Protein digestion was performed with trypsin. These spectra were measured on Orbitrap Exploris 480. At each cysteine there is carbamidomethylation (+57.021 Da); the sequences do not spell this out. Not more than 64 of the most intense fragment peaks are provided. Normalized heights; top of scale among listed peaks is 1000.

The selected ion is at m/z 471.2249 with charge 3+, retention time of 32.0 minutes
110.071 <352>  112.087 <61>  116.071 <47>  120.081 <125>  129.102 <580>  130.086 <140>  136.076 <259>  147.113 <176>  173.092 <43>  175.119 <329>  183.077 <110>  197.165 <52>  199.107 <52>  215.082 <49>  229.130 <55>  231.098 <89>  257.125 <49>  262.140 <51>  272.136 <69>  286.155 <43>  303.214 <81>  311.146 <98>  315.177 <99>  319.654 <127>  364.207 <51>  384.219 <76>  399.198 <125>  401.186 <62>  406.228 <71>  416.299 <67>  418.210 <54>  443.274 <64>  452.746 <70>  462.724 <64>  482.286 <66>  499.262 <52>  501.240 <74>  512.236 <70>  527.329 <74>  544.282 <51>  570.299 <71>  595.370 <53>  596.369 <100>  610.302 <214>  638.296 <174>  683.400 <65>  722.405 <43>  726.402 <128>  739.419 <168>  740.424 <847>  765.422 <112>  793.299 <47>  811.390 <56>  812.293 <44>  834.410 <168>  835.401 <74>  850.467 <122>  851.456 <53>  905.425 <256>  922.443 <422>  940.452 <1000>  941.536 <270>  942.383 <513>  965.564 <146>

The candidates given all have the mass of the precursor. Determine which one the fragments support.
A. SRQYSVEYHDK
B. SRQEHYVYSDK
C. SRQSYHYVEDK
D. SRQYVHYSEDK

The answer is B.

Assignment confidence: 99%
Peak assignments: 129.102 is y1-H2O, 110.071 is immonium H, 136.076 is immonium Y, 610.302 is a5, 147.113 is y1, 638.296 is b5, 130.086 is y1-NH3, 319.654 is b5²⁺, 501.240 is b4, 512.236 is y4, 401.186 is b6²⁺, 112.087 is immonium R-NH3, 262.140 is y2